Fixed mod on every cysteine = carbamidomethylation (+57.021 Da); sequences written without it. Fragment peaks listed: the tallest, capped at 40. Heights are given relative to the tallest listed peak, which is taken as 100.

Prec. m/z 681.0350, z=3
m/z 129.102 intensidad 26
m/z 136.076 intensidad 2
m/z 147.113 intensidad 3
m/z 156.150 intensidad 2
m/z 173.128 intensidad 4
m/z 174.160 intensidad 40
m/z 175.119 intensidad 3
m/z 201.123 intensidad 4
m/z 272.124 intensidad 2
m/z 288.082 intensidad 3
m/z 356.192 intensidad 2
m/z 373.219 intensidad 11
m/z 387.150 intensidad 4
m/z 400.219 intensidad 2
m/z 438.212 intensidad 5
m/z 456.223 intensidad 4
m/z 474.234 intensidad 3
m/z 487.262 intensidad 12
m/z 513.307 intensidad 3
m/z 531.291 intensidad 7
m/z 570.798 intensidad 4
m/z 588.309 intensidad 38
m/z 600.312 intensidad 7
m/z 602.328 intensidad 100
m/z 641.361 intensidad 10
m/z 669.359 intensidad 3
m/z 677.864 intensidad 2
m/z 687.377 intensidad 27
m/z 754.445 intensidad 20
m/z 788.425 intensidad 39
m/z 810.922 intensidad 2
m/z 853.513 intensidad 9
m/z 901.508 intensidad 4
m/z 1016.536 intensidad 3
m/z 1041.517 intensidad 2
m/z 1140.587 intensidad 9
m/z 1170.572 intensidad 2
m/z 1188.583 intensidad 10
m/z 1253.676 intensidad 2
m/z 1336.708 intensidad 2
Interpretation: VGDKIQIVGDDLTVTNPTR, probability 99%
Elemental formula: C87H149N25O31
Calculated mass: 2040.0851 Da
Mass error: -1.0 ppm
Matched intensity: 59%
Source protein: Enolase 1 (ENO1, P30575)
Taxon: Candida albicans
Measured neutral mass: 2040.083 Da
Peaks accounted for: 175.119 is y1 +R; 373.219 is y3 +PT; 487.262 is y4 +N; 588.309 is y5 +T; 687.377 is y6 +V; 788.425 is y7 +T; 901.508 is y8 +L; 1016.536 is y9 +D; 1188.583 is y11 +GD; 272.124 is b3 +VGD; 400.219 is b4 +K; 513.307 is b5 +I; 641.361 is b6 +Q; 754.445 is b7 +I; 853.513 is b8 +V; 1140.587 is b11 +GDD; 570.798 is b11^2; 1253.676 is b12 +L; 677.864 is b13^2 +T; 356.192 is y3-NH3; 1170.572 is y11-H2O; 1336.708 is b13-H2O; 129.102 is a2; 173.128 is internal-TV-CO; 201.123 is internal-TV; 288.082 is internal-GDD; 387.150 is internal-VGDD

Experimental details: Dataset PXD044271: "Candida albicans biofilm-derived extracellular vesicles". The sample analysed here came from Candida albicans. Conditions of this sample: strain: SC5314; material: biofilm-derived extracellular vesicles; medium: RPMI 1640 with HEPES; time: 48 h biofilm growth. Proteolysis: trypsin. The data come from Q Exactive HF.